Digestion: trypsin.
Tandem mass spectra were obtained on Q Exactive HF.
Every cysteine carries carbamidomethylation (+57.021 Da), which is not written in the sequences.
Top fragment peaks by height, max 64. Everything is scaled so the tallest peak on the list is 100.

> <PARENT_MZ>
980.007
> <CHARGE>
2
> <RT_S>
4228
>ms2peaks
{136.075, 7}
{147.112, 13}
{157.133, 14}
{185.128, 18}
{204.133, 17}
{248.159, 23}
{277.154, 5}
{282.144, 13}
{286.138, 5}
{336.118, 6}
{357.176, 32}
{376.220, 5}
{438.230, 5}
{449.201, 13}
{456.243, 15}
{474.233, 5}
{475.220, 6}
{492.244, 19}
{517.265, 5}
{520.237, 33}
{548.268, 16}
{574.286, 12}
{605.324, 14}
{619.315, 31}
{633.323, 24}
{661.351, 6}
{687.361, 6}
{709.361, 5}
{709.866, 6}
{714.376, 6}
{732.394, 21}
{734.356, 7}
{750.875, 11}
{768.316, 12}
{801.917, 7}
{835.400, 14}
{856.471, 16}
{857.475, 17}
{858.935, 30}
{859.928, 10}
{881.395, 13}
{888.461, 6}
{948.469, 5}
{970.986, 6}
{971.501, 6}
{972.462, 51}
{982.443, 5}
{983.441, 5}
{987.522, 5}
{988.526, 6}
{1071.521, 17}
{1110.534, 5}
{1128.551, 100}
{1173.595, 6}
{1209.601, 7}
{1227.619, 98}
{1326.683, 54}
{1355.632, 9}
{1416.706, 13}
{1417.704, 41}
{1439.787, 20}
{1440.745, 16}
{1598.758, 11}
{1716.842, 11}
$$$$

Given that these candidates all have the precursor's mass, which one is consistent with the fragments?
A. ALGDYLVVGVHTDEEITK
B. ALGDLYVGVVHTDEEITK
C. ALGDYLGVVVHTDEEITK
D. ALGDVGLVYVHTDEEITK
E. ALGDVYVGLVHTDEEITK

A (ALGDYLVVGVHTDEEITK). Totals of matched b and y ions: 17 for A, 14 for B, 14 for C, 11 for D and 12 for E.

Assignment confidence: firm
Fragment matches: 136.075: imm Y | 147.112: y1 | 157.133: a2 | 185.128: b2 | 248.159: y2 | 277.154: int(YL) | 286.138: int(LGD) | 336.118: int(GDY) | 357.176: b4 | 376.220: int(YLV) | 449.201: int(LGDY) | 492.244: a5 | 520.237: b5 | 605.324: a6 | 633.323: b6 | 714.376: b7-H2O | 732.394: b7 | 734.356: y6 | 801.917: y14++ | 835.400: y7 | 970.986: precursor-H2O++ | 971.501: precursor-NH3++ | 972.462: y8 | 1071.521: y9 | 1110.534: y10-H2O | 1128.551: y10 | 1209.601: y11-H2O | 1227.619: y11 | 1326.683: y12 | 1439.787: y13 | 1598.758: b15